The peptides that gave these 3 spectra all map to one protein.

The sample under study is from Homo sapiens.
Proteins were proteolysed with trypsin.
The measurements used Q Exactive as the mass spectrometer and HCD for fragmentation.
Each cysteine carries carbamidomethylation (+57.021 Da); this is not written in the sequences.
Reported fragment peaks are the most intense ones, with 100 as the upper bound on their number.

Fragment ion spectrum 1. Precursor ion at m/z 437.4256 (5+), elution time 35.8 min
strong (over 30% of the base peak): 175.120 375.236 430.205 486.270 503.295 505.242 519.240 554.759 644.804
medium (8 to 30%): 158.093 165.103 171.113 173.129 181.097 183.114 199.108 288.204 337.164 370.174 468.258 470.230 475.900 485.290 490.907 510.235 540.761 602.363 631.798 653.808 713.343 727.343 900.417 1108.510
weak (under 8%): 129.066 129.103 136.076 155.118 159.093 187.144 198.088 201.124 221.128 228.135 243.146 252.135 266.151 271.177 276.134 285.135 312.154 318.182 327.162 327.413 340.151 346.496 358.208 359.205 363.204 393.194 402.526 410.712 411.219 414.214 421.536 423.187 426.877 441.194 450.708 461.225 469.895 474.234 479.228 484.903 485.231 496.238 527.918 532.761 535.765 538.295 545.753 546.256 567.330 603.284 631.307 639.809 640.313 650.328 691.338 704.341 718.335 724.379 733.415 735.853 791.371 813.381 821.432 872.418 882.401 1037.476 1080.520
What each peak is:
m/z 175.120: y1
m/z 288.204: y2
m/z 375.236: y3
m/z 503.295: y4
m/z 602.363: y5
m/z 538.295: y9^2
m/z 285.135: b2
m/z 813.381: b6
m/z 900.417: b7
m/z 450.708: b7^2
m/z 1037.476: b8
m/z 519.240: b8^2
m/z 346.496: b8^3
m/z 1108.510: b9
m/z 554.759: b9^2
m/z 370.174: b9^3
m/z 603.284: b10^2
m/z 402.526: b10^3
m/z 653.808: b11^2
m/z 727.343: b12^2
m/z 485.231: b12^3
m/z 791.371: b13^2
m/z 527.918: b13^3
m/z 158.093: y1-NH3
m/z 271.177: y2-NH3
m/z 358.208: y3-NH3
m/z 486.270: y4-NH3
m/z 243.146: y4-H2O^2
m/z 882.401: b7-H2O
m/z 510.235: b8-H2O^2
m/z 545.753: b9-H2O^2
m/z 644.804: b11-H2O^2
m/z 718.335: b12-H2O^2
m/z 872.418: a7
m/z 1080.520: a9
m/z 171.113: int PT-CO
m/z 173.129: int SI-CO
m/z 181.097: int PT-H2O
m/z 183.114: int SI-H2O
m/z 199.108: int PT
m/z 201.124: int SI
m/z 228.135: int QV
m/z 276.134: int FQ
m/z 474.234: int PTFQ
m/z 159.093: imm W
Best candidate: HFREWGSHAPTFQVQSIR - 99%

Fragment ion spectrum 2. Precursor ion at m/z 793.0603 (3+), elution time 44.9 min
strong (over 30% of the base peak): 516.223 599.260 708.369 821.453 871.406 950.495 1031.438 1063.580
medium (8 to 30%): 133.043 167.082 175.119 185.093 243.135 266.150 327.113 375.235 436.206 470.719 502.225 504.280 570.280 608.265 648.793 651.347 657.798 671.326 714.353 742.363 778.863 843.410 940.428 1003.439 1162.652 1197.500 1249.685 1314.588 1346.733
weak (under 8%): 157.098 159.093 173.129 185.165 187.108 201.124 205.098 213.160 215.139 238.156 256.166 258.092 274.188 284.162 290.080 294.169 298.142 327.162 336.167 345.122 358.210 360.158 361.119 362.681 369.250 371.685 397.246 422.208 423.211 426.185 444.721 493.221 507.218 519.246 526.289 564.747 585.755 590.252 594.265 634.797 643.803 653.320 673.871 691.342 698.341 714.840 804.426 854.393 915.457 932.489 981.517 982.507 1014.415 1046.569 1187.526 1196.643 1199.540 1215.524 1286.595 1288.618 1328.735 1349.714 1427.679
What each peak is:
m/z 175.119: y1
m/z 274.188: y2
m/z 375.235: y3
m/z 504.280: y4
m/z 651.347: y5
m/z 708.369: y6
m/z 821.453: y7
m/z 950.495: y8
m/z 1063.580: y9
m/z 1162.652: y10
m/z 1249.685: y11
m/z 1346.733: y12
m/z 673.871: y12^2
m/z 294.169: b2
m/z 423.211: b3
m/z 570.280: b4
m/z 671.326: b5
m/z 336.167: b5^2
m/z 742.363: b6
m/z 371.685: b6^2
m/z 871.406: b7
m/z 436.206: b7^2
m/z 1031.438: b8
m/z 516.223: b8^2
m/z 564.747: b9^2
m/z 1215.524: b10
m/z 608.265: b10^2
m/z 1314.588: b11
m/z 657.798: b11^2
m/z 1427.679: b12
m/z 778.863: b13^2
m/z 358.210: y3-NH3
m/z 691.342: y6-NH3
m/z 804.426: y7-NH3
m/z 932.489: y8-H2O
m/z 1328.735: y12-H2O
m/z 653.320: b5-H2O
m/z 327.162: b5-H2O^2
m/z 362.681: b6-H2O^2
m/z 1014.415: b8-NH3
m/z 507.218: b8-H2O^2
m/z 599.260: b10-H2O^2
m/z 648.793: b11-H2O^2
m/z 843.410: a7
m/z 1003.439: a8
m/z 1187.526: a10
m/z 1286.595: a11
m/z 157.098: int PS-CO
m/z 167.082: int PS-H2O
m/z 173.129: int TV-CO
m/z 185.093: int PS
m/z 185.165: int VL-CO
m/z 187.108: int SV
m/z 201.124: int TV
m/z 205.098: int GF
m/z 213.160: int VL
m/z 215.139: int LE-CO
m/z 243.135: int LE
m/z 258.092: int CP
m/z 266.150: int PSV-H2O
m/z 284.162: int PSV
m/z 290.080: int EC
m/z 327.113: int CPS-H2O
m/z 345.122: int CPS
m/z 361.119: int AEC
m/z 397.246: int PSVL
m/z 526.289: int PSVLE
m/z 133.043: imm C(cam)
Best candidate: RHEFTAECPSVLELGFETVR - 99%

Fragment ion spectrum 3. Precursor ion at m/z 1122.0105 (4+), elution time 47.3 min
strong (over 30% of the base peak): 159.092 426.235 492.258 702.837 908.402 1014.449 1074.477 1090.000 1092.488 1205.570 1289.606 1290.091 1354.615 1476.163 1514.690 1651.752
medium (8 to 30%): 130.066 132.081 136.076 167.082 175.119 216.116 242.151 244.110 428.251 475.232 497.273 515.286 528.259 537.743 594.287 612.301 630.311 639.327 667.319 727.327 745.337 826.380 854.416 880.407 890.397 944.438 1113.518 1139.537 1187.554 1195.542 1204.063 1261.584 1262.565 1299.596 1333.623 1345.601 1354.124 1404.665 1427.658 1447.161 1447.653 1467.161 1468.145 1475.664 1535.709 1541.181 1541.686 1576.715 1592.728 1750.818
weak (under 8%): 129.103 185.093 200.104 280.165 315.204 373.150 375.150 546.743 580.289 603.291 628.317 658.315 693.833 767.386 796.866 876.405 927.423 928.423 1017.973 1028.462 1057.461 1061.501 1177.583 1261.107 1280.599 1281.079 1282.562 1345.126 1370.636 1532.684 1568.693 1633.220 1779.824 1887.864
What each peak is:
m/z 175.119: y1
m/z 492.258: y4
m/z 639.327: y5
m/z 767.386: y6
m/z 854.416: y7
m/z 1014.449: y8
m/z 1113.518: y9
m/z 1299.596: y10
m/z 1370.636: y11
m/z 1427.658: y12
m/z 1514.690: y13
m/z 1651.752: y14
m/z 826.380: y14^2
m/z 1750.818: y15
m/z 1887.864: y16
m/z 944.438: y16^2
m/z 1017.973: y17^2
m/z 1061.501: y18^2
m/z 1090.000: y19^2
m/z 1139.537: y20^2
m/z 1204.063: y21^2
m/z 1354.124: y24^2
m/z 1447.161: y25^2
m/z 1475.664: y26^2
m/z 1541.181: y27^2
m/z 1576.715: y28^2
m/z 428.251: b4
m/z 515.286: b5
m/z 630.311: b6
m/z 745.337: b7
m/z 908.402: b8
m/z 1092.488: b10
m/z 546.743: b10^2
m/z 1205.570: b11
m/z 603.291: b11^2
m/z 1333.623: b12
m/z 667.319: b12^2
m/z 1404.665: b13
m/z 702.837: b13^2
m/z 1535.709: b14
m/z 1592.728: b15
m/z 796.866: b15^2
m/z 475.232: y4-NH3
m/z 1282.562: y10-NH3
m/z 1195.542: y21-NH3^2
m/z 1280.599: y23-H2O^2
m/z 1281.079: y23-NH3^2
m/z 1345.601: y24-NH3^2
m/z 1467.161: y26-NH3^2
m/z 1532.684: y27-NH3^2
m/z 497.273: b5-H2O
m/z 612.301: b6-H2O
m/z 727.327: b7-H2O
m/z 890.397: b8-H2O
m/z 1074.477: b10-H2O
m/z 537.743: b10-H2O^2
m/z 1187.554: b11-H2O
m/z 594.287: b11-H2O^2
m/z 658.315: b12-H2O^2
m/z 693.833: b13-H2O^2
m/z 880.407: a8
m/z 1177.583: a11
m/z 167.082: int PS-H2O
m/z 185.093: int PS
m/z 200.104: int QA
m/z 242.151: int LQ
m/z 244.110: int GW
m/z 373.150: int GWE
m/z 375.150: int MGW
m/z 426.235: int PSLQ
m/z 628.317: int PSLQAM
m/z 136.076: imm Y
m/z 159.092: imm W
m/z 1447.653: y25^2+i
m/z 1476.163: y26^2+i
m/z 1541.686: y27^2+i
Best candidate: KGELSDDYPSLQAMGWEGNEVGSFHVHSGAWVCSQFPGYR - 99%

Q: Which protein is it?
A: Beta-crystallin A4 (CRYBA4, P53673).

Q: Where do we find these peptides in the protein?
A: RHEFTAECPSVLELGFETVR (26-45), KGELSDDYPSLQAMGWEGNEVGSFHVHSGAWVCSQFPGYR (119-158), HFREWGSHAPTFQVQSIR (175-192).

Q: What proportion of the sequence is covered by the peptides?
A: 40% of the protein: 78 of 196 residues.